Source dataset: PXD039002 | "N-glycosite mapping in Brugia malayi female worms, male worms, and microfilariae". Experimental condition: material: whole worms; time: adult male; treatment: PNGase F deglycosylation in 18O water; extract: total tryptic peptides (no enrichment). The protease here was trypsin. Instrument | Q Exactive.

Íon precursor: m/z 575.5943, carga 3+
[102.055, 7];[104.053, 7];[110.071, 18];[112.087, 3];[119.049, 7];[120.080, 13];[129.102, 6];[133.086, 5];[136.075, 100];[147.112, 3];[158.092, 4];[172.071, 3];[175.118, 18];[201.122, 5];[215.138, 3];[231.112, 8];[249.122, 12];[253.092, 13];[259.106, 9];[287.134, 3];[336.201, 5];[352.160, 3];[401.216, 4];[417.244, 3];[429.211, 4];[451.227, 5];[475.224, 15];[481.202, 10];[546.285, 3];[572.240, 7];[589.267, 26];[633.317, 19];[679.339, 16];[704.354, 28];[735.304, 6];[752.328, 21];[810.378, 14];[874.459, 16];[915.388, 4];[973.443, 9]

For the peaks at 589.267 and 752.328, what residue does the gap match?
The gap comes to 163.061. The residue that fits is tyrosine (Y), residue mass 163.063.

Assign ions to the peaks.
102.06 imm(E); 104.05 imm(M); 110.07 imm(H); 112.09 imm(R-NH3); 136.08 imm(Y); 158.09 y1-NH3; 172.07 NG internal; 175.12 y1; 253.09 HD internal; 287.13 y2-NH3; 336.20 b3; 352.16 VHD internal; 451.23 b4; 475.22 y4; 481.20 HDID internal; 572.24 y5-NH3; 589.27 y5; 679.34 b6; 735.30 y6-NH3; 752.33 y6; 810.38 b7; 915.39 y7; 973.44 b8

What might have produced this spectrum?
1. VVHDIDMYYNGNER	firm
Probable co-eluting peptide: EFGLASELER/2 at m/z 575.79, with 417.24 y3; 546.29 y4; 633.32 y5; 704.35 y6; 874.46 y8